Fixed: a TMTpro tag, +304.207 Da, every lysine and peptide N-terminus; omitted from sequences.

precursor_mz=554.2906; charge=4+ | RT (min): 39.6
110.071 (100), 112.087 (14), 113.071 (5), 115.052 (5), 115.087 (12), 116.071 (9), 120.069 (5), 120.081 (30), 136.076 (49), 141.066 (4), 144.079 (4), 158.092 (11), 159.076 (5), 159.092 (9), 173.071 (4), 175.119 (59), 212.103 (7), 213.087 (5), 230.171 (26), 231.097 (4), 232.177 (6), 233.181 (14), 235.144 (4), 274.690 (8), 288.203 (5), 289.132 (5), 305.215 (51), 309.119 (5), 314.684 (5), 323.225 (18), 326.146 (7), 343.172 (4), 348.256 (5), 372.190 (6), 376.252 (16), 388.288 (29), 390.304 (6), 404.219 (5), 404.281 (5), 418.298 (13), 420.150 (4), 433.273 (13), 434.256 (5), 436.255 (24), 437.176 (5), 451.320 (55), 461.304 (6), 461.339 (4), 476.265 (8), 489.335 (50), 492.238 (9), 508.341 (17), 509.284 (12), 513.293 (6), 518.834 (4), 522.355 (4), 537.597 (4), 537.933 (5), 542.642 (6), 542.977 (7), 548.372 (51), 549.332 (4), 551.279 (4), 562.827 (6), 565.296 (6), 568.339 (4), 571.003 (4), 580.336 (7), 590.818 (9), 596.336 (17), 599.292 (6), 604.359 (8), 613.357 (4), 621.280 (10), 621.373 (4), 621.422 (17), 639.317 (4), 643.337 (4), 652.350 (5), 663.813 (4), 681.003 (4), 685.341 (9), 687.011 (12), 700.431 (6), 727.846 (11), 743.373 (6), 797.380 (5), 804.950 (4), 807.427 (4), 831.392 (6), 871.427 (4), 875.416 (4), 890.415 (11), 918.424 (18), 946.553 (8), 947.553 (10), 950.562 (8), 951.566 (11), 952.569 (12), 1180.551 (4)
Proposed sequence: IADRGAEYVSAREWMR
Match probability: 99%
Lower-ranked matches: nothing close
Molecular formula: C90[13C]7H153N27[15N]2O28S
Theoretical neutral mass: 2213.1336 Da
Precursor mass error: -0.1 ppm
Explained intensity: 36%
Bonds covered: 10 of 15
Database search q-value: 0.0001
Source protein: Splicing factor 3B subunit 1 (SF3B1, O75533)
Residues: 1042-1057
Observed mass: 2213.133 Da
Stretches of unproven order: G5-A6, V9-R12, W14-M15
Annotated peaks:
| m/z | ion |
|---|---|
| 175.119 | y_1 |
| 492.238 | y_3 |
| 621.280 | y_4 |
| 599.292 | y_9^2 |
| 663.813 | y_10^2 |
| 727.846 | y_12^2 |
| 537.597 | y_13^3 |
| 418.298 | b_1 |
| 489.335 | b_2 |
| 604.359 | b_3 |
| 509.284 | b_7^2 |
| 590.818 | b_8^2 |
| 158.092 | y_1-NH3 |
| 289.132 | y_2-NH3 |
| 831.392 | y_6-NH3 |
| 918.424 | y_7-NH3 |
| 1180.551 | y_9-NH3 |
| 797.380 | y_13-NH3^2 |
| 890.415 | y_15-NH3^2 |
| 436.255 | b_6-NH3^2 |
| 390.304 | a_1 |
| 461.339 | a_2 |
| 343.172 | int. ADR |
| 112.087 | immonium R-NH3 |
| 136.076 | immonium Y |
| 159.092 | immonium W |
| 305.215 | intact tag |
| 537.933 | y_13^3 M+1 |

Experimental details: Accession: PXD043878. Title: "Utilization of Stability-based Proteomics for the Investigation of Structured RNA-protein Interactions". The sample under study is from Homo sapiens. Digestion was done with trypsin. Recorded with HCD fragmentation (instrument: Orbitrap Exploris 480).